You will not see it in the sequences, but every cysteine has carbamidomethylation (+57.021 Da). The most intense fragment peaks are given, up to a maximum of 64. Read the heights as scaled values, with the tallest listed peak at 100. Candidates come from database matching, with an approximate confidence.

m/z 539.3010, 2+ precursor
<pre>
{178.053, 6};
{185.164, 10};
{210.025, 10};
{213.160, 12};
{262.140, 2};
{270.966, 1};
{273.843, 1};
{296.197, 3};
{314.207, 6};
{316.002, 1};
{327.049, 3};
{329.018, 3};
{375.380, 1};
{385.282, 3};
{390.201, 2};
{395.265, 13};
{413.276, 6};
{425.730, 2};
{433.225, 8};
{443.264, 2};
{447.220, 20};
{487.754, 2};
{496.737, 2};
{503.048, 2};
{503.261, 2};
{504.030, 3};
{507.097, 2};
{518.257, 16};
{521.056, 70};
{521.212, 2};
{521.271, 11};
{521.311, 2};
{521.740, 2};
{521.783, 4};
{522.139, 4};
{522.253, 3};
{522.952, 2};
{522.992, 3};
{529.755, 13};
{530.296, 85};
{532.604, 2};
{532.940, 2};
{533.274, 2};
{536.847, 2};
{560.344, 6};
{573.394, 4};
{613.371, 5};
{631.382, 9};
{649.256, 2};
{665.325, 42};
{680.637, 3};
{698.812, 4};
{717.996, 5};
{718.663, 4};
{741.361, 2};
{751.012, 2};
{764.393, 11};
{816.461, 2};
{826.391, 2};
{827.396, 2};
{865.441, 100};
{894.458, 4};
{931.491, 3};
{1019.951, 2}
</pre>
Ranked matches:
#1 LVTVFAGQDK (prob. 99%)
Mods: none; Formula: C49H80N12O15; Error: +0.8 ppm; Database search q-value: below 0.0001; From protein: Bacilliredoxin SAV1514 (SAV1514, Q99TX9); Precursor neutral mass: 1076.587 Da; Order not fixed by the main ion series: L1-V2
Fragment matches: 262.140 = y(2) +DK | 390.201 = y(3) +Q | 447.220 = y(4) +G | 518.257 = y(5) +A | 665.325 = y(6) +F | 764.393 = y(7) +V | 865.441 = y(8) +T | 433.225 = y(8)²⁺ | 213.160 = b(2) +LV | 314.207 = b(3) +T | 413.276 = b(4) +V | 560.344 = b(5) +F | 631.382 = b(6) +A | 816.461 = b(8) +GQ | 931.491 = b(9) +D | 296.197 = b(3)-H2O | 395.265 = b(4)-H2O | 613.371 = b(6)-H2O | 185.164 = a(2) | 385.282 = a(4) | 530.296 = precursor-H2O²⁺

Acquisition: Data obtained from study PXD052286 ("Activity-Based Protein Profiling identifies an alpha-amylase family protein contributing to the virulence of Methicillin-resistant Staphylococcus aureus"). Sample species: Staphylococcus aureus. enzyme=trypsin. The measurements used LTQ Orbitrap as the mass spectrometer and CID for fragmentation.